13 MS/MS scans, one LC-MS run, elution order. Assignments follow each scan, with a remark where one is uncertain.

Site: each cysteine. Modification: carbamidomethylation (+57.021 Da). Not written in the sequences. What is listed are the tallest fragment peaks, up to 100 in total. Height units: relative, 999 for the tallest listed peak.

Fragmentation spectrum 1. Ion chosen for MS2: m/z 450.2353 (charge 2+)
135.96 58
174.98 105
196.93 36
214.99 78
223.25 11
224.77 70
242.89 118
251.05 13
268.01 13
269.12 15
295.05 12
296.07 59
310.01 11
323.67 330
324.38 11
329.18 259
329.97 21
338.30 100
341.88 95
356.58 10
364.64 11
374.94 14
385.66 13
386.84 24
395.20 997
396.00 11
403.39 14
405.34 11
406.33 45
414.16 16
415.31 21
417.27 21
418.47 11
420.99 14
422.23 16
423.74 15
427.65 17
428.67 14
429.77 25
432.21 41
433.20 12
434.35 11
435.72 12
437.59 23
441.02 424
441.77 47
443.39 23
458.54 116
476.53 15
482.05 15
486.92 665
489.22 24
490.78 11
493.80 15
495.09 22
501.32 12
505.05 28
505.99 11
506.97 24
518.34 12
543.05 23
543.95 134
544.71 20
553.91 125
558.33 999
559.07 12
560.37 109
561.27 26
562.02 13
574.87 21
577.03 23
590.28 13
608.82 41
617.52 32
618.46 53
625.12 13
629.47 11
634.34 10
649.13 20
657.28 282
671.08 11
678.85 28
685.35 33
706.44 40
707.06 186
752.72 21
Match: EIVYGYR (confidence 99%)
Formula: C42H62N10O12; Monoisotopic mass: 898.4549 Da
Assignments: imm(Y) 135.96 | y1 174.98 | a2 214.99 | b2 242.89 | y5++ 329.18 | y2 338.30 | b3 341.88 | y3 395.20 | parent-H2O++ 441.02 | y4 558.33 | y5 657.28

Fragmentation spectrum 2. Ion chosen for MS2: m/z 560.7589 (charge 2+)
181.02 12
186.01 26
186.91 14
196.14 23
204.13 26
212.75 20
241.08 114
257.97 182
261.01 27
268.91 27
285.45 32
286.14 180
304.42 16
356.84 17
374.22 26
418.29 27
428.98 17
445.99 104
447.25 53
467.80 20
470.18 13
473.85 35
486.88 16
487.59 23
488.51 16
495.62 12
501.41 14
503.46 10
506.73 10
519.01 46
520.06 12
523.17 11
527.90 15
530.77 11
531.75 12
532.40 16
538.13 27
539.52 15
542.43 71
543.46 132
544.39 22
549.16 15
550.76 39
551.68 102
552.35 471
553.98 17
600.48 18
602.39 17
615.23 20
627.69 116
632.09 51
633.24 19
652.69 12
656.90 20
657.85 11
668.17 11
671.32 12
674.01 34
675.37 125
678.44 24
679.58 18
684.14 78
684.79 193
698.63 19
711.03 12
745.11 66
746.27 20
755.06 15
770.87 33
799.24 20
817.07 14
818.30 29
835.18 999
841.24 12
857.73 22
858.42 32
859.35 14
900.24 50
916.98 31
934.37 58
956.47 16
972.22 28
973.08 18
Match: WVCIDNEGK (confidence 99%)
Formula: C48H73N13O16S; Monoisotopic mass: 1119.5019 Da
Assignments: y2-H2O 186.01 | y2 204.13 | a2 257.97 | b2 286.14 | b3 445.99 | y4 447.25 | parent-H2O++ 551.68 | y6 675.37 | y7-NH3 818.30 | y7 835.18 | b7-NH3 900.24 | y8 934.37

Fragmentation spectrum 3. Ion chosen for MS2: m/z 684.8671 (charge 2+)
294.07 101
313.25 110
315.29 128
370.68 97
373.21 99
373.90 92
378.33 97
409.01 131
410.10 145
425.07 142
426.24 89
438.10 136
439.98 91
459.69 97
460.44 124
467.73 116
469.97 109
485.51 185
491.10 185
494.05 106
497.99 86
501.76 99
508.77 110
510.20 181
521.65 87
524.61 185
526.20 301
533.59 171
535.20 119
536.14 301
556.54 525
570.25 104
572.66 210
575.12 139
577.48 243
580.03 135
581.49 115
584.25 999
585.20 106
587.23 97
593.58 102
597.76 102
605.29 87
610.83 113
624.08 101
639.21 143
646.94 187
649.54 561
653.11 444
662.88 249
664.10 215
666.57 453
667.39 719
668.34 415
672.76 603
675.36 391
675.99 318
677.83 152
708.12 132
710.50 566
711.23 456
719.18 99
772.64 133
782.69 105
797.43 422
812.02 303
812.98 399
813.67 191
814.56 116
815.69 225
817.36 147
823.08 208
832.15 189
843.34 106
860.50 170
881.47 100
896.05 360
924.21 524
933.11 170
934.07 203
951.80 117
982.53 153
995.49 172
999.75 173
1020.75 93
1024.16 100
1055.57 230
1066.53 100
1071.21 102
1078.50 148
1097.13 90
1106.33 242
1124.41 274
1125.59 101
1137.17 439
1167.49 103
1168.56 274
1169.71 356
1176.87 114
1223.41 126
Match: SNPAGVAEAVQLGR (confidence 98%)
Formula: C57H97N19O20; Monoisotopic mass: 1367.7157 Da
Assignments: b5-H2O 409.01 | b5-NH3 410.10 | a6 497.99 | b6 526.20 | y11++ 536.14 | b7-NH3 580.03 | y12++ 584.25 | parent-H2O++ 675.99 | b8-H2O 708.12 | b9 797.43 | y8 843.34 | y12 1167.49

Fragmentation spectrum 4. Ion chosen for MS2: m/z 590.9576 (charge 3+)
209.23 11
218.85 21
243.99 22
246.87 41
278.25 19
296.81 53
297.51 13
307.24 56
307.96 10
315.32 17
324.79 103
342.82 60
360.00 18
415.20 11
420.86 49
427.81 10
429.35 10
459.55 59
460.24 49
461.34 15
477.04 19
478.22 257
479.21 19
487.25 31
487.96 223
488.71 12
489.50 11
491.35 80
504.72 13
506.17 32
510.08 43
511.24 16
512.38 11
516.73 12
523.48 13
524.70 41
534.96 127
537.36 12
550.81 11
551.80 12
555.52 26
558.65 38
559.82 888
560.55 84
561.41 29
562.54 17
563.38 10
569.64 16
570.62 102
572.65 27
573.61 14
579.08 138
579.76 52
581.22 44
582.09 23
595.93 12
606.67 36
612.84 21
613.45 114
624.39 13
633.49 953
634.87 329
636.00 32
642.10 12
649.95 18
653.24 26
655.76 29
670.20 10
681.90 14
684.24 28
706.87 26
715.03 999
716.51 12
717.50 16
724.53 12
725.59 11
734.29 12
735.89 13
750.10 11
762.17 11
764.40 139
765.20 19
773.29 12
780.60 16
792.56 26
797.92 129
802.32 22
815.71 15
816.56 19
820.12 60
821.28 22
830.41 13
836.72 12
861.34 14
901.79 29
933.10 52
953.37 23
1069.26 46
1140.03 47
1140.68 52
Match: ENVYFYDRAPNLNR (confidence 99%)
Formula: C79H115N23O24; Monoisotopic mass: 1769.8485 Da
Assignments: b2 243.99 | y5++ 307.24 | y7++ 420.86 | y8++ or a4 478.22 | b4 506.17 | y9++ 559.82 | b9-H2O++ 570.62 | b9++ 579.76 | y5 613.45 | y10++ 633.49 | b5 653.24 | y6 684.24 | y11++ 715.03 | y12++ 764.40

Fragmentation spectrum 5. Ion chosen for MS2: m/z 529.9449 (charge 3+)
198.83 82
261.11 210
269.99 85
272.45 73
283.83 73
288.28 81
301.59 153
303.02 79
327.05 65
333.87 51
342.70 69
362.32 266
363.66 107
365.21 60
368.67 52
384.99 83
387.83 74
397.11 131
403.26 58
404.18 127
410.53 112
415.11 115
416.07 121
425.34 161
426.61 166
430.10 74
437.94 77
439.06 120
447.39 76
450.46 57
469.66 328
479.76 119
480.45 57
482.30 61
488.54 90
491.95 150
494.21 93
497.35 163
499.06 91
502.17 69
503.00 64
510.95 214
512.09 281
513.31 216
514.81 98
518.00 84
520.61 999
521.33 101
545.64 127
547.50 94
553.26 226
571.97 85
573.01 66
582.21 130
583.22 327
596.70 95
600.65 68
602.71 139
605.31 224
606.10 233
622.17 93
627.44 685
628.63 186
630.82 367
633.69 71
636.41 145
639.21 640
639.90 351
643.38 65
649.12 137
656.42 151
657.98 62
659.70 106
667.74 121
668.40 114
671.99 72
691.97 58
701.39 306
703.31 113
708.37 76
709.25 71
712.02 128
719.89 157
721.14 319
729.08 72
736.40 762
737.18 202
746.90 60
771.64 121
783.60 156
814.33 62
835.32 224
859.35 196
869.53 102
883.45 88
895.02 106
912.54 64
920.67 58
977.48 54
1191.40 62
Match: FYNGEQIPLELHK (confidence 99%)
Formula: C74H110N18O21; Monoisotopic mass: 1586.8093 Da
Assignments: y6++ 368.67 | y3 or a3 397.11 | y7++ or b3 425.34 | b7++ or y11+++ 426.61 | b4 482.30 | y10++ 582.21 | a5 583.22 | y5 or y11++ 639.21 | y12++ or b12++ 721.14 | y6 736.40 | y8 977.48 | b10 1191.40

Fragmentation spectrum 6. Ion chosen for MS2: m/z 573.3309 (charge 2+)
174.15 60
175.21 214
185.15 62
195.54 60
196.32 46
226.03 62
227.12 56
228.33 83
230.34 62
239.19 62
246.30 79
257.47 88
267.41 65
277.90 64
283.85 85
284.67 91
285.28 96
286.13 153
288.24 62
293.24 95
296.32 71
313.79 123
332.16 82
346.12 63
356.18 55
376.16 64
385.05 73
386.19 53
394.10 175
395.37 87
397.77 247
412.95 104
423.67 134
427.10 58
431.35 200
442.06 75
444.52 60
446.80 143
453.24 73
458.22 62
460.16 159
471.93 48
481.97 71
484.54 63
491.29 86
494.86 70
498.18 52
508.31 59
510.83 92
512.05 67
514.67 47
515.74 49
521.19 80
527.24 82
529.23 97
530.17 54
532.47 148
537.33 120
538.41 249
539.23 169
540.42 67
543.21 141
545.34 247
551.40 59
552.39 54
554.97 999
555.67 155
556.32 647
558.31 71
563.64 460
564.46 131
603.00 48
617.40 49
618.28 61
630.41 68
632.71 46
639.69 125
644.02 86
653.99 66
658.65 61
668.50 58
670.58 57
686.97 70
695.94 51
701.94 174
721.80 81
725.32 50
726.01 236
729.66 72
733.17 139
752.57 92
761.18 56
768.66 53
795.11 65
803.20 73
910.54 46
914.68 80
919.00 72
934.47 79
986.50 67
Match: TVIATGVELSR (confidence 80%); or another sequence or form (confidence 20%)
Assignments: y1 175.21 | a3 286.13 | b4 385.05 | b6 543.21

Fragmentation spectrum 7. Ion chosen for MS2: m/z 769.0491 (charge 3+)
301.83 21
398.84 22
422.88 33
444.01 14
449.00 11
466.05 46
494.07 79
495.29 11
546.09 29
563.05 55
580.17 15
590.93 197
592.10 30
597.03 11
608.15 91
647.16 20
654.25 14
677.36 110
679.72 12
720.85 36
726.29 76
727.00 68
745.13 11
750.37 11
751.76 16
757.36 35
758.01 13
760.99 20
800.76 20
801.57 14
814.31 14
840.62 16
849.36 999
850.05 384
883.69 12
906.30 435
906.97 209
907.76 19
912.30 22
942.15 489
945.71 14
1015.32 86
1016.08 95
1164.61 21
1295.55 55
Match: GAFFANPCFTQIHPTCIPVK (confidence 90%)
Formula: C106H157N27O27S2; Monoisotopic mass: 2304.1184 Da
Assignments: b4 422.88 | a5 466.05 | b5 494.07 | b6-NH3 590.93 | b6-NH3 isotope 592.10 | b6 608.15 | y11++ 647.16 | y12++ 720.85 | y18+++ 726.29 | y14++ 849.36 | y15++ 906.30 | y16++ 942.15 | y17++ 1015.32

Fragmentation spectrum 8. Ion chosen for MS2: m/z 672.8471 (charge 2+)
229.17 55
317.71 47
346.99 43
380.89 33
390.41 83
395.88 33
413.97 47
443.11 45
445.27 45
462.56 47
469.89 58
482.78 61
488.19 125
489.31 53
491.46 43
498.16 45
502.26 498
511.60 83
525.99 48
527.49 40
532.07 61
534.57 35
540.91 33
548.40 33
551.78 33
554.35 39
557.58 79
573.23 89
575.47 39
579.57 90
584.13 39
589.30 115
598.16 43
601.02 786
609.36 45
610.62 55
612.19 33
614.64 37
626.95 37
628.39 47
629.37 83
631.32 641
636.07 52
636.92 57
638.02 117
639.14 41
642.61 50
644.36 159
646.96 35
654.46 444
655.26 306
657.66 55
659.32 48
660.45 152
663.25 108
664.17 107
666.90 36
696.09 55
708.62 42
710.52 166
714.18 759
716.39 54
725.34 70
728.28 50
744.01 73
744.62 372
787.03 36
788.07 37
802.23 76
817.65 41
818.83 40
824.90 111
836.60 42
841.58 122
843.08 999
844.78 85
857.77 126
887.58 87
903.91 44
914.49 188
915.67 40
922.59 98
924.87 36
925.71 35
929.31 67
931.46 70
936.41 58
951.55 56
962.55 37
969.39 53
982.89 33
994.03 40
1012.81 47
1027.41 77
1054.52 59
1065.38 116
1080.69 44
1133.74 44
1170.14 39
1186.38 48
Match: DAMLGLLEPETR (confidence 99%)
Formula: C57H97N15O20S; Monoisotopic mass: 1343.6755 Da
Assignments: b5 488.19 | b5 isotope 489.31 | y4 502.26 | a6 573.23 | b6 601.02 | y5 631.32 | b7 714.18 | y6 744.62 | y8 914.49 | y8 isotope 915.67 | b9-H2O 922.59

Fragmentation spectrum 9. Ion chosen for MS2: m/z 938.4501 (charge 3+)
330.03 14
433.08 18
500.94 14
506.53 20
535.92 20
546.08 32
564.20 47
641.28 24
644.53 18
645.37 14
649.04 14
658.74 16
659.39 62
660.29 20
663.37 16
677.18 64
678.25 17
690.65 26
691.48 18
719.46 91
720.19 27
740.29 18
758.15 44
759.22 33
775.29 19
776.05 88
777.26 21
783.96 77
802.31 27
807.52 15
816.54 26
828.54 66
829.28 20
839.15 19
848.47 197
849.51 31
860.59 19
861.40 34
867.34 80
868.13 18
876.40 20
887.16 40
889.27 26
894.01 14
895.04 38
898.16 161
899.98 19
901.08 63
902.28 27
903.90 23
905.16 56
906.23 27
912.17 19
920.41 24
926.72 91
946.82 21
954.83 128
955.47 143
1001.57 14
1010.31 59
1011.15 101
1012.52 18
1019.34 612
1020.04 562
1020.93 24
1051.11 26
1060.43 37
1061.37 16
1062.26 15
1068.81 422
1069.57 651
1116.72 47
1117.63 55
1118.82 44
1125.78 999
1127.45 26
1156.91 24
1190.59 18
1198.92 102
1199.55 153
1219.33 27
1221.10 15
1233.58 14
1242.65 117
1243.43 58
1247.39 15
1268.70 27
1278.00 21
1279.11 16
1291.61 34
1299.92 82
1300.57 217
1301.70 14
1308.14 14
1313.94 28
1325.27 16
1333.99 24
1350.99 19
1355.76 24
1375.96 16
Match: LTDSFLVENVEEGCAHAIHNAEVMK (confidence 50%); or LTDSFLVENVEEGCAHALHNAEVMK (confidence 50%)
Assignments (best match): b5-H2O 546.08 | b5 564.20 | b6 677.18 | b6 isotope 678.25 | y12++ 690.65 | y13++ 719.46 | b7 776.05 | y14++ 783.96 | y15++ 848.47 | y16++ 898.16 | y17++ 954.83 | y18-NH3++ 1011.15 | b9 or y18++ 1019.34 | y19++ 1068.81 | y20++ 1125.78 | y21++ 1199.55 | y22++ 1242.65 | b23++ 1268.70 | y23++ 1300.57 | b24++ 1333.99

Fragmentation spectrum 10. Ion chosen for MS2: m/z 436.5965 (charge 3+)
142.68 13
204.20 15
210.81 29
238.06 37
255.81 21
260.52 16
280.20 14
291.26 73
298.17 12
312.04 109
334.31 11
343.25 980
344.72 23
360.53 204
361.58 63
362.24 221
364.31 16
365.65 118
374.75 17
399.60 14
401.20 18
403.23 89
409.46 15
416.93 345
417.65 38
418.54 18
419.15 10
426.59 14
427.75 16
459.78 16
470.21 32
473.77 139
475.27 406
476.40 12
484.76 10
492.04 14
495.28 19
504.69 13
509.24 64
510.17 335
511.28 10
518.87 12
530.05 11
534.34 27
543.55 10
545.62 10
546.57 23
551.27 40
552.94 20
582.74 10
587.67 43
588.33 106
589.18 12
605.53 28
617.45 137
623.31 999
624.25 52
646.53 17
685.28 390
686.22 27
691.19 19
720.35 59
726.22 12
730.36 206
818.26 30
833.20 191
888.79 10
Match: KFSFLPIIASGK (confidence 99%)
Formula: C64H102N14O15; Monoisotopic mass: 1306.7649 Da
Assignments: y5++ 238.06 | b4++ 255.81 | y3 291.26 | b5++ 312.04 | y7++ 343.25 | b6++ 360.53 | y4 362.24 | b7++ 416.93 | b8++ or y9++ 473.77 | y5 475.27 | y5 isotope 476.40 | b9++ 509.24 | b4 510.17 | b4 isotope 511.28 | b10++ 552.94 | y6 588.33 | y6 isotope 589.18 | b5 623.31 | b5 isotope 624.25 | y7 685.28 | y7 isotope 686.22 | b6 720.35

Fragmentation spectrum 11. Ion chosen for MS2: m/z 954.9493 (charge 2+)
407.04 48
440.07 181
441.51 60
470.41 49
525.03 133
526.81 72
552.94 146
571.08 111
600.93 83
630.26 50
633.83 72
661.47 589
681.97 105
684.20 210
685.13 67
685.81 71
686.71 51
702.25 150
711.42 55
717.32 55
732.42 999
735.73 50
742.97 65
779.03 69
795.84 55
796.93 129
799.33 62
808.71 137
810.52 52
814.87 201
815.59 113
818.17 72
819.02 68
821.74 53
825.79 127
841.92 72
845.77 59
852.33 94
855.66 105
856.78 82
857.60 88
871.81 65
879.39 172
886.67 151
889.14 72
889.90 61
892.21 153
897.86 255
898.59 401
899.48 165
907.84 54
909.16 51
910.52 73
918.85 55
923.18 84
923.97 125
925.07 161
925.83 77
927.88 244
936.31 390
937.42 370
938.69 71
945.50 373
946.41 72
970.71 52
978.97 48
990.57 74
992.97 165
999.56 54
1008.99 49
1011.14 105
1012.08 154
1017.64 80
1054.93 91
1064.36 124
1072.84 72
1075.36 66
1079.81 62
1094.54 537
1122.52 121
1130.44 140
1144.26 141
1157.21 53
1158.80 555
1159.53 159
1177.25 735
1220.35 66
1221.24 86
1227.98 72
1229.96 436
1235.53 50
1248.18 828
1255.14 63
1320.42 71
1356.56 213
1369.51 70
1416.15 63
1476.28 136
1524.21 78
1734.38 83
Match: GETMSLCLATLAPMEER (confidence 99%)
Formula: C78H133N21O28S3; Monoisotopic mass: 1907.8791 Da
Assignments: b6-H2O 600.93 | y5 661.47 | y12++ 702.25 | y6 732.42 | b7 779.03 | b8 892.21 | parent-H2O++ 945.50 | b10 1064.36 | y10 1130.44 | b11-H2O 1159.53 | b11 1177.25 | b12 1248.18 | b16 1734.38

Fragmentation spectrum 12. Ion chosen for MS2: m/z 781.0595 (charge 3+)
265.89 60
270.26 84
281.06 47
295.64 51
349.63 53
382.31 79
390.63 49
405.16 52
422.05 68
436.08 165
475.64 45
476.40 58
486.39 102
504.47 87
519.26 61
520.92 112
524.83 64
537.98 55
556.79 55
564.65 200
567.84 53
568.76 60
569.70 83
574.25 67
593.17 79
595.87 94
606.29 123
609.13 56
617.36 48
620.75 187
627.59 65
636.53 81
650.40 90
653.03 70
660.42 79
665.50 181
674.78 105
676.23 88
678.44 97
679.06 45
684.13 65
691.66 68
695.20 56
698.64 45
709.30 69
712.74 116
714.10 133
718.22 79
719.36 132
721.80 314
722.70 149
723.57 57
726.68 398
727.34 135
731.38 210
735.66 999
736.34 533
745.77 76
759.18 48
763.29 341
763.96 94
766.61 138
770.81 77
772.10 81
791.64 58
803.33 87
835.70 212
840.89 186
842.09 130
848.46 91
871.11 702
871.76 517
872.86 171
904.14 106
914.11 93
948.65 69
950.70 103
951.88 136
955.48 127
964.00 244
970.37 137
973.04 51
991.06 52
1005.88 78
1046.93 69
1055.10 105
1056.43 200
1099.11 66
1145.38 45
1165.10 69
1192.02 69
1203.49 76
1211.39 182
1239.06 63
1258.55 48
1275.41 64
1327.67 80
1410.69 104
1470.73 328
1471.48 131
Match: SSDIIHDGAGLFSGLPNPMTVGR (confidence 99%)
Formula: C101H161N29O33S; Monoisotopic mass: 2340.1532 Da
Assignments: y11++ 564.65 | y6 660.42 | b15++ 735.66 | y15++ 759.18 | y8 871.11 | b19++ 955.48 | y19++ 970.37 | b15 1470.73

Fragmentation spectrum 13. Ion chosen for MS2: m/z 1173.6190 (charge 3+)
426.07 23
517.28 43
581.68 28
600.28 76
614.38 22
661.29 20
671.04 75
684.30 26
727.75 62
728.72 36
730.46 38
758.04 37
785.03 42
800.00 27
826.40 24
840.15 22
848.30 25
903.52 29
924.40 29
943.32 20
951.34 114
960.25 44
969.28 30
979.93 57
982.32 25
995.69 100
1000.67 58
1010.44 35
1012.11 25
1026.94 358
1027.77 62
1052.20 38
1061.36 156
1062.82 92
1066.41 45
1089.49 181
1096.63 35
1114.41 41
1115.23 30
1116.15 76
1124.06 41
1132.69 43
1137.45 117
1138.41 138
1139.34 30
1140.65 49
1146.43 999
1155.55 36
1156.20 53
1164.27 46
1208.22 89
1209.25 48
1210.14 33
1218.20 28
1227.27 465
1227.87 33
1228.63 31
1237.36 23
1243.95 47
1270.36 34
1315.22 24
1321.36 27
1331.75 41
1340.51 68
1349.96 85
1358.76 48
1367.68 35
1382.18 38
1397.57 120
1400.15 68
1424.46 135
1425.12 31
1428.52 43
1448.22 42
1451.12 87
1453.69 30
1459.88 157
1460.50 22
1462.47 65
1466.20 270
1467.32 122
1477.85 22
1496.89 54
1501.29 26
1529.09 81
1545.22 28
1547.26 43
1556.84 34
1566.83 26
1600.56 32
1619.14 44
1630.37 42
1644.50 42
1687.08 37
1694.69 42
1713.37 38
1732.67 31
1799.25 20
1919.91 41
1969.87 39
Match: QEFPLTHEGNTLVPGVTVAMGIPNLTMAPNEIK (confidence 90%)
Formula: C156H252N40O48S2; Monoisotopic mass: 3517.7949 Da
Assignments: y5 600.28 | b18-H2O++ 951.34 | b8 982.32 | b19++ 995.69 | y20++ 1026.94 | b20++ 1061.36 | b22-H2O++ 1137.45 | b22++ 1146.43 | y11 1227.27 | b11-NH3 1237.36 | y12 1340.51 | b26-H2O++ 1349.96 | b12 1367.68 | y13 1397.57 | b27++ 1424.46 | b28-H2O++ 1451.12 | b28++ 1459.88 | b31++ 1630.37 | b18 1919.91

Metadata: Biological source: Akkermansia muciniphila ATCC BAA-835. Cell pellets lysed in SDS/DTT buffer by sonication; 40 µg protein run on a Bis-Tris gel, each lane cut into 3 slices, in-gel trypsin digestion; nLC-MS/MS on LTQ-Orbitrap XL, MaxQuant label-free quantification. Recorded for this sample: strain: Muc T (ATCC BAA-835); material: cells; genotype: wild type; medium: basal medium with 0.5% purified mucin; time: 15 h. Proteolysis was carried out with trypsin. The fragmentation method was CID. Fragment tolerance: 0.5 m/z.